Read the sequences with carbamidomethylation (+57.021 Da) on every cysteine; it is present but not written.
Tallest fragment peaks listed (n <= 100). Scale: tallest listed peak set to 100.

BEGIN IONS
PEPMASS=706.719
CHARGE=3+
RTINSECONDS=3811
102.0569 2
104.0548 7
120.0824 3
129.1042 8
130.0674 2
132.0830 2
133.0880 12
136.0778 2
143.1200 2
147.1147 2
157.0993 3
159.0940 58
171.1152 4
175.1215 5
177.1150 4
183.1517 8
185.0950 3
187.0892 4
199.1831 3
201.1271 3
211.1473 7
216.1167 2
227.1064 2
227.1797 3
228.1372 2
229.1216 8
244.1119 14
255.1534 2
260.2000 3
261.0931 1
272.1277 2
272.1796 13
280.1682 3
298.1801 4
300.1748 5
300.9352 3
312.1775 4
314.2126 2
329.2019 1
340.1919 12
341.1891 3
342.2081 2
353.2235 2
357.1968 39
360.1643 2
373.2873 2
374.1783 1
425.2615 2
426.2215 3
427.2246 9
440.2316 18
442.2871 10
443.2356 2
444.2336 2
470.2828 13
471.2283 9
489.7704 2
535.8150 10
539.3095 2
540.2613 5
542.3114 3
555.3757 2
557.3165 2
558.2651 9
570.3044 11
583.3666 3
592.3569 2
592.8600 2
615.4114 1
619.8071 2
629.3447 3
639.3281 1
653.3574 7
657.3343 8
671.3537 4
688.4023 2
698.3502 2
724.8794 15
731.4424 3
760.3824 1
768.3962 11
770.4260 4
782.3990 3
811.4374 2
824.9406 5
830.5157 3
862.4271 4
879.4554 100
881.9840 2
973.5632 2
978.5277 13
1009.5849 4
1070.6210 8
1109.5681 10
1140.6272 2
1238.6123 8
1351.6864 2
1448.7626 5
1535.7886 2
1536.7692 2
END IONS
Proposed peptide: IGWIISPIEMVPELNNHR
How sure: 99%
Other possibilities: n/a
Modified residues: none | Chemical formula: C96H152N26O26S | Bond coverage: 13 of 17 | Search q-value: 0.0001 | Measured neutral mass: 2117.135 Da
Fragment assignments:
175.12 → y1
653.36 → y5
782.40 → y6
879.46 → y7
440.23 → y7²⁺
978.53 → y8
489.77 → y8²⁺
1109.57 → y9
1238.61 → y10
619.81 → y10²⁺
1351.69 → y11
1448.76 → y12
724.88 → y12²⁺
1535.79 → y13
768.40 → y13²⁺
824.94 → y14²⁺
171.12 → b2
357.20 → b3
470.28 → b4
583.37 → b5
1009.58 → b9
1140.63 → b10
862.43 → y7-NH3
143.12 → a2
329.20 → a3
442.29 → a4
555.38 → a5
157.10 → int SP-CO
183.15 → int PI-CO
185.10 → int SP
199.18 → int II-CO
201.13 → int IS
211.15 → int PI
216.12 → int GW-CO
227.11 → int PE
227.18 → int II
228.14 → int LN
244.11 → int GW
261.09 → int EM
272.18 → int WI-CO
280.17 → int ISP-H2O
298.18 → int ISP
300.17 → int WI
314.21 → int IIS
340.19 → int PIE
360.16 → int EMV
374.18 → int IEM
427.22 → int SPIE
471.23 → int ELNN
570.30 → int PIEMV
102.06 → imm E
104.05 → imm M
159.09 → imm W

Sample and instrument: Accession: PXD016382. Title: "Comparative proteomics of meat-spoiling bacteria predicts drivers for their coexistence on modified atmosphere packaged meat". The sample: material: bacterial cells; medium: meat simulation medium; time: exponential growth phase. Cleaved with trypsin. The mass spectrometer used was Q Exactive HF-X, with HCD as the fragmentation method.